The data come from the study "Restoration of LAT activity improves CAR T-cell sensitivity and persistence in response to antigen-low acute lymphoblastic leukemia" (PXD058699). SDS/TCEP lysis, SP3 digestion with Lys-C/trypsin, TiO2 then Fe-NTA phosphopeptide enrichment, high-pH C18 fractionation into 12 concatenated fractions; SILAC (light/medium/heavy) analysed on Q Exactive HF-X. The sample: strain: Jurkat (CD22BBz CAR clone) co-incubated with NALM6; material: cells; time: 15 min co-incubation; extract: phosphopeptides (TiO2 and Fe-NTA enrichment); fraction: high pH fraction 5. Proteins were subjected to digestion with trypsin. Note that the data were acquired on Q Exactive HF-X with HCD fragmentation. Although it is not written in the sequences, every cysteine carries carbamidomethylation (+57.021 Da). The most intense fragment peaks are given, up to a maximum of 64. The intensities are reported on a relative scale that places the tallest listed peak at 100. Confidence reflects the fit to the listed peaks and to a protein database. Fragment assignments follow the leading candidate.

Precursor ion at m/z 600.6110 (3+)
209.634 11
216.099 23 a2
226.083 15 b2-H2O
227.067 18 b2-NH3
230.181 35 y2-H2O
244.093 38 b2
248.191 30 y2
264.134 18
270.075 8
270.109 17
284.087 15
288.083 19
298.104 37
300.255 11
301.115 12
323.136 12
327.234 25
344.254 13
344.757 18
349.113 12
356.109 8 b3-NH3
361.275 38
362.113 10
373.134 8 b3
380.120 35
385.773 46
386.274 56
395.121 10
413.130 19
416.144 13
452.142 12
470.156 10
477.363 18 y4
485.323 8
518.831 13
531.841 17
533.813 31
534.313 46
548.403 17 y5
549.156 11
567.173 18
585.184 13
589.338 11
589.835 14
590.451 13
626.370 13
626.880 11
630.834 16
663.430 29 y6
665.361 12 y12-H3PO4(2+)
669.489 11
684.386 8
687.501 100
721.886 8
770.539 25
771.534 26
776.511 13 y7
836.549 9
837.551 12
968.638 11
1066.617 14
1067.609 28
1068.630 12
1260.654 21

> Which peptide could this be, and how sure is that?
NEEPS(+79.97)EEEIDAPK(+4.03)PK(+4.03)
Confidence in the match: 99%

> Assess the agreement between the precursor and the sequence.
The theoretical m/z is 600.6111, which gives an error of -0.1 ppm.

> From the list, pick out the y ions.
y2, y4, y5, y6 and y7.

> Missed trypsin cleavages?
It has none.

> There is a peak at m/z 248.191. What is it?
m/z: 248.191 | Ion: y2 | Description: the last 2 residues (PK), charge 1+